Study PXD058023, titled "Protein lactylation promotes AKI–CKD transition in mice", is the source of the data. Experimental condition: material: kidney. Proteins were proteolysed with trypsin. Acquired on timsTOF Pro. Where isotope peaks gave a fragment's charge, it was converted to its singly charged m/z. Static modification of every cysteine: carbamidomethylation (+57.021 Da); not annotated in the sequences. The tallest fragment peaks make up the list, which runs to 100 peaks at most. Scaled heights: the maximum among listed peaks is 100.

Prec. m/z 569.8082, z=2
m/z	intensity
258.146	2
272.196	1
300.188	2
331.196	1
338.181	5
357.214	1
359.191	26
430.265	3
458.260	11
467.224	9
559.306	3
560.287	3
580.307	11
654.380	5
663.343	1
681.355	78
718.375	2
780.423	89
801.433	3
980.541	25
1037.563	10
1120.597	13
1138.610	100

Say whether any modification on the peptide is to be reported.
Yes, lactylation on K3.

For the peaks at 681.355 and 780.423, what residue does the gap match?
The residue matching the gap of 99.068 is valine (V), residue mass 99.068.

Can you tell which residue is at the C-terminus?
Arginine (R).

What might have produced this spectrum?
TGK[+72.0211]VTLEYR - 90%

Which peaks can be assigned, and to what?
258.146 = internal GK[+72.0211]; 331.196 = a3+; 338.181 = y2+; 357.214 = internal GK[+72.0211]V; 359.191 = b3+; 430.265 = a4+; 458.260 = b4+; 467.224 = y3+; 559.306 = b5+; 580.307 = y4+; 654.380 = b6-H2O+; 663.343 = y5-H2O+; 681.355 = y5+; 780.423 = y6+; 801.433 = b7+; 980.541 = y7+; 1037.563 = y8+; 1138.610 = precursor+

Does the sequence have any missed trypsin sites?
Missed sites: 0.

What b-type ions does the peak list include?
b3, b4, b5 and b7.

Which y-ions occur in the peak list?
y2, y3, y4, y5, y6, y7 and y8.

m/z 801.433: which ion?
m/z 801.433 is b7+: the first 7 residues (TGKVTLE), charge 1+.